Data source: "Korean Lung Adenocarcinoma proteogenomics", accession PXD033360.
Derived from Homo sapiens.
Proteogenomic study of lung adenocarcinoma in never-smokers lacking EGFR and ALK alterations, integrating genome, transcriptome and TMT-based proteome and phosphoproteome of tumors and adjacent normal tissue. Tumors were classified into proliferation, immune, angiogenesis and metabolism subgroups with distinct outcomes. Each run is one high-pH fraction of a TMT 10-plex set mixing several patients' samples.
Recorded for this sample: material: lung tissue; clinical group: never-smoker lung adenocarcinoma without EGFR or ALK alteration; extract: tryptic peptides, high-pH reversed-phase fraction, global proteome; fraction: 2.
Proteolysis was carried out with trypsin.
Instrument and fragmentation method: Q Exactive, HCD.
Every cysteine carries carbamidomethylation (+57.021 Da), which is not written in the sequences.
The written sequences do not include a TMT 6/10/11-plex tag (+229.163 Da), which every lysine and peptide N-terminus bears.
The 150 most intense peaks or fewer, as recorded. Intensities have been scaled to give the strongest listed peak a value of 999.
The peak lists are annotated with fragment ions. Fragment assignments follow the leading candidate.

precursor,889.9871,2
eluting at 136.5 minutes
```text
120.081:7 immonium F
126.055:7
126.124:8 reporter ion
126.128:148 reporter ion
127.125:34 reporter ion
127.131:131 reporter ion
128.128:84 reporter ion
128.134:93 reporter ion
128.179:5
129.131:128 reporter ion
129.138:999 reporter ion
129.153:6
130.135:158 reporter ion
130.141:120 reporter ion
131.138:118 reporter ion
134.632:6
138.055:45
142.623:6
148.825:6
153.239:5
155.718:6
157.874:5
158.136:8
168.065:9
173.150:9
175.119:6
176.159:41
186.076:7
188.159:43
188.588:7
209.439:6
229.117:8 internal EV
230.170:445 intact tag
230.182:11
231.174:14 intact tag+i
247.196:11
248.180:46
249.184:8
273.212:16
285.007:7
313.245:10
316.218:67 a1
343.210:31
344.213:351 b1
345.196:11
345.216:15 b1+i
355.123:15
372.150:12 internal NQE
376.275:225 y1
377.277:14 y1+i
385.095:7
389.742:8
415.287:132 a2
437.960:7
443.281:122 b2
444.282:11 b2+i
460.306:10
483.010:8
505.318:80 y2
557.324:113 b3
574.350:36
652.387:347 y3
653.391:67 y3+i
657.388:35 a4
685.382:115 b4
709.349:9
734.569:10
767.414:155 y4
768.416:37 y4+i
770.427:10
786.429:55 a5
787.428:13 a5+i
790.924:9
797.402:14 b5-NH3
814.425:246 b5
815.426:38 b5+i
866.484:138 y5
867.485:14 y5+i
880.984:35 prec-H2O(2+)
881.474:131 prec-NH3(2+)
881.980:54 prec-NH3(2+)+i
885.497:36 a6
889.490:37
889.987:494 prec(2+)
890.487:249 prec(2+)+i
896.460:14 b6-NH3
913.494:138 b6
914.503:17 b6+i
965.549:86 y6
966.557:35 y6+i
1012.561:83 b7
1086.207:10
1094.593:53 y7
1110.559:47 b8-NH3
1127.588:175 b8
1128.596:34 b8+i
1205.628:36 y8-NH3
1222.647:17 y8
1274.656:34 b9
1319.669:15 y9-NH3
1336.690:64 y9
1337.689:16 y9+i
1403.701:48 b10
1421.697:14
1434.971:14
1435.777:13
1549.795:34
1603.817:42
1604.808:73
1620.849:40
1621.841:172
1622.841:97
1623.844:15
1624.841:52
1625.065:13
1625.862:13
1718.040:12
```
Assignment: NVNQEVVDFEK
Chance of being right: 99%
Mods: only the fixed ones
Elemental formula: C73[13C]8H129N17[15N]2O25
Calculated mass: 1777.9616 Da
Precursor mass error: -1.1 ppm
Precursor neutral mass: 1777.960 Da